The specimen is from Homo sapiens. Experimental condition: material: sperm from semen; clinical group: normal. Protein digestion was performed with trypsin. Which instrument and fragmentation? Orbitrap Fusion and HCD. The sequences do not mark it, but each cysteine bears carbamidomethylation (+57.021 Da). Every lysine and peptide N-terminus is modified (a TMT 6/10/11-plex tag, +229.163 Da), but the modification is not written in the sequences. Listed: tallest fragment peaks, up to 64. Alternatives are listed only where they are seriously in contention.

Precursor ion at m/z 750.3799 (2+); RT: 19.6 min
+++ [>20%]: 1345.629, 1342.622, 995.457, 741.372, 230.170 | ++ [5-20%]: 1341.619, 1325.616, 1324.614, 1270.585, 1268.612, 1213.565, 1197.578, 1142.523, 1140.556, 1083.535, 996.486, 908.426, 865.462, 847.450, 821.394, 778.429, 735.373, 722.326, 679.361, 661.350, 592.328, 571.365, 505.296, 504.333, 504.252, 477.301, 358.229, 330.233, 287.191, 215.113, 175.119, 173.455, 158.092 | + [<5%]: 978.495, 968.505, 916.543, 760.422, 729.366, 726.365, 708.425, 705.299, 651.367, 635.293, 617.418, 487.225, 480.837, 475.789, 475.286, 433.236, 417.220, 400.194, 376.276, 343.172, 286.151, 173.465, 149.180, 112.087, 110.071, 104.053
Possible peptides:
  GAFSSVSMSGGAGR, firm
Modifications: only the fixed ones
Precursor error: +3.4 ppm
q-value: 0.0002
Neutral mass: 1498.745 Da
Annotated peaks:
ion	m/z
whole tag	230.170
precursor-H2O²⁺	741.372
y11	995.457
y12	1142.523
b7	865.462
b2	358.229
b6	778.429
y10	908.426
b5	679.361
y8	722.326
b1	287.191
a2	330.233
y1	175.119
b3	505.296
b4	592.328
y13	1213.565
y2-NH3	215.113
b9	1083.535
y1-NH3	158.092
b11	1197.578
y9	821.394
b7-H2O	847.450
b12	1268.612
a3	477.301
b10	1140.556
y6	504.252
b5-H2O	661.350
y7	635.293
immonium R-NH3	112.087
b8-H2O	978.495
y6-NH3	487.225
y4-NH3	343.172
y5	417.220
y3-NH3	286.151
a5	651.367
y5-NH3	400.194
immonium M	104.053
y8-NH3	705.299
b6-H2O	760.422